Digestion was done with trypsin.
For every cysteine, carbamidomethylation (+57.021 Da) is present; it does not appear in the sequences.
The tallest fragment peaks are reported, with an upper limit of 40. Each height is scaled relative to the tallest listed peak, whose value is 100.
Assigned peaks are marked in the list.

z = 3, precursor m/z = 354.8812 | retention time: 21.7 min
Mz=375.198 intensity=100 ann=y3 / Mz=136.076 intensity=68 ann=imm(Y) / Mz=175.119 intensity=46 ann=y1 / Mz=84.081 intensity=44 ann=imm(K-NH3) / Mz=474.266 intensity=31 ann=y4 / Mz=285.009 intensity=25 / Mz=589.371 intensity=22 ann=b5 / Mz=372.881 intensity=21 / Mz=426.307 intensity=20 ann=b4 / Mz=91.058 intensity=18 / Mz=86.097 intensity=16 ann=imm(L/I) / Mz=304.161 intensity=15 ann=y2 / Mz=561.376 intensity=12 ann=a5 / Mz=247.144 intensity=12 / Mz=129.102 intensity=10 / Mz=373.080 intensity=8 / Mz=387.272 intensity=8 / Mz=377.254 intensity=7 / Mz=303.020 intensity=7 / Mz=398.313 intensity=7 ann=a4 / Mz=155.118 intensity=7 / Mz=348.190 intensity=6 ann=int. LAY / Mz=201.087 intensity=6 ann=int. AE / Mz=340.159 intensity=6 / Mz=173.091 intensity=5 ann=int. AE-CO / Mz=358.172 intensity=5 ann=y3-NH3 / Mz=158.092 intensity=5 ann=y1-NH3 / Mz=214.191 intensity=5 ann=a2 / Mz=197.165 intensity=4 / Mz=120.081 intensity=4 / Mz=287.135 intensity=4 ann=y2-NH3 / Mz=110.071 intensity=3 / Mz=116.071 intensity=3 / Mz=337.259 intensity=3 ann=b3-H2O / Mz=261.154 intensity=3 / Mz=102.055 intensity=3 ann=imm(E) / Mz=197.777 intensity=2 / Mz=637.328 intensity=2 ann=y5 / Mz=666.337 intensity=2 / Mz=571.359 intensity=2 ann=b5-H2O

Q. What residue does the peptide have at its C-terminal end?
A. R = arginine.

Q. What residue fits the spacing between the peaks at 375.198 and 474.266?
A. A residue mass of 99.068, that of valine (V), matches the observed gap of 99.068.

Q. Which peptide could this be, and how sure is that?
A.
1. KILAYVAER (99%)

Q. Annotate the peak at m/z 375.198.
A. Assignment for m/z 375.198: y3, i.e. the last 3 residues (AER), charge 1+.

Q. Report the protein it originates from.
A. Uncharacterized protein (SMACR_02324, A0A8S8ZXC0), residues 913 to 921.